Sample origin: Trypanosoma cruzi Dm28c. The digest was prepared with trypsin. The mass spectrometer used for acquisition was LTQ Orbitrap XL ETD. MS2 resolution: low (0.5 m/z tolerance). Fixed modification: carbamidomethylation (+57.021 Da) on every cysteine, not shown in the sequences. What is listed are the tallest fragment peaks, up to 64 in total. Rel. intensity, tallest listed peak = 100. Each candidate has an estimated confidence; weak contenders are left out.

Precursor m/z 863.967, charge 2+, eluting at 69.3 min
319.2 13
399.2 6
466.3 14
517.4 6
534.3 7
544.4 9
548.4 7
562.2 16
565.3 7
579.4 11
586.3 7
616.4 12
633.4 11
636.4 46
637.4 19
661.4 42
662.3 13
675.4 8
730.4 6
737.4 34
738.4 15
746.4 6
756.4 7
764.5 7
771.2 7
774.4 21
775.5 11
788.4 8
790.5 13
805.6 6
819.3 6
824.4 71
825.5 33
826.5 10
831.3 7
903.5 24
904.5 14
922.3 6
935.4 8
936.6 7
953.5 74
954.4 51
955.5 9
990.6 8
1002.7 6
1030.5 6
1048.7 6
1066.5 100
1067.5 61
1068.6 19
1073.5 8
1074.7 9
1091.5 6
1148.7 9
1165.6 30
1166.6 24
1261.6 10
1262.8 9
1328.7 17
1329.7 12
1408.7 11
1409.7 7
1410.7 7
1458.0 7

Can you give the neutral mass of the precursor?
Take the m/z, subtract 1.00728, multiply what remains by 2, and you get 1725.919 Da.

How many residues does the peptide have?
Residue count: 16.

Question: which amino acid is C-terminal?
Lysine (K).

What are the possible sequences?
LGVEYVIESTGLFTAK - 99%

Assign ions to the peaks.
319.2 [y3]; 399.2 [b4]; 466.3 [y4]; 534.3 [a5]; 544.4 [b5-H2O]; 562.2 [b5]; 579.4 [y5]; 633.4 [a6]; 636.4 [y6]; 637.4 [y6 isotope]; 661.4 [b6]; 662.3 [b6 isotope]; 737.4 [y7]; 738.4 [y7 isotope]; 746.4 [a7]; 756.4 [b7-H2O]; 774.4 [b7]; 775.5 [b7 isotope]; 824.4 [y8]; 825.5 [y8 isotope]; 903.5 [b8]; 904.5 [b8 isotope]; 935.4 [y9-H2O]; 953.5 [y9]; 954.4 [y9 isotope]; 990.6 [b9]; 1048.7 [y10-H2O]; 1066.5 [y10]; 1067.5 [y10 isotope]; 1073.5 [b10-H2O]; 1091.5 [b10]; 1148.7 [b11]; 1165.6 [y11]; 1166.6 [y11 isotope]; 1261.6 [b12]; 1262.8 [b12 isotope]; 1328.7 [y12]; 1329.7 [y12 isotope]; 1408.7 [b13]; 1409.7 [b13 isotope]

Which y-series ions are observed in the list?
y3, y4, y5, y6, y7, y8, y9, y10, y11 and y12.